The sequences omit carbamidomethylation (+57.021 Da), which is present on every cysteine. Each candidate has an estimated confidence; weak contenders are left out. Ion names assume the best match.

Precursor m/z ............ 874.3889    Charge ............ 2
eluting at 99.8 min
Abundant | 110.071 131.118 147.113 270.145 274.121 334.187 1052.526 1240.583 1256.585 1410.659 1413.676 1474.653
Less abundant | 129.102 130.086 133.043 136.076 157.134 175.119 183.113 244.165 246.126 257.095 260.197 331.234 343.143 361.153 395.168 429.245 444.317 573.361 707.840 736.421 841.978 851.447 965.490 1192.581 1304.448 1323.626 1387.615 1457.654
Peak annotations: 1052.526 [y9], 274.121 [b2], 1410.659 [y13-64], 1474.653 [y13], 147.113 [y1], 1256.585 [y11], 444.317 [y4], 361.153 [b3], 246.126 [a2], 331.234 [y3], 136.076 [Imm-Y], 965.490 [y8], 129.102 [y1-18], 1192.581 [y11-64], 260.197 [y2], 736.421 [y6], 130.086 [y1-17], 343.143 [b3-18], 573.361 [y5], 1323.626 [y12-64], 1387.615 [y12], 851.447 [y7], 133.043 [Imm-C(cam)], 1304.448 [b11]
Possible peptides:
1. ICSMGM(+15.99)SNDYELAIK [favoured]
2. ICSM(+15.99)GMSNDYELAIK [outside chance]
Measured neutral mass: 1746.763 Da

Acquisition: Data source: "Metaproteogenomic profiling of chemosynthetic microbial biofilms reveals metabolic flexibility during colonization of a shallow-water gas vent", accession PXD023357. Metaproteogenomic study of filamentous chemosynthetic microbial biofilms at a shallow-water CO2/H2S gas vent, comparing a young biofilm (grown 4 days on glass slides) with an established filament community on rocks. One sample of each stage was analysed by label-free metaproteomics, with metagenomes used for protein identification. Conditions of this sample: organism: microbial mat metagenome (Epsilon- and Gammaproteobacteria); material: filamentous microbial biofilm; setting: shallow-water marine gas vent, about 3 m depth; extract: total protein, Laemmli buffer and urea, in-gel trypsin digest; method: label-free nanoLC-MS/MS, C18, Q Exactive HF, data-dependent acquisition. The digestion used trypsin.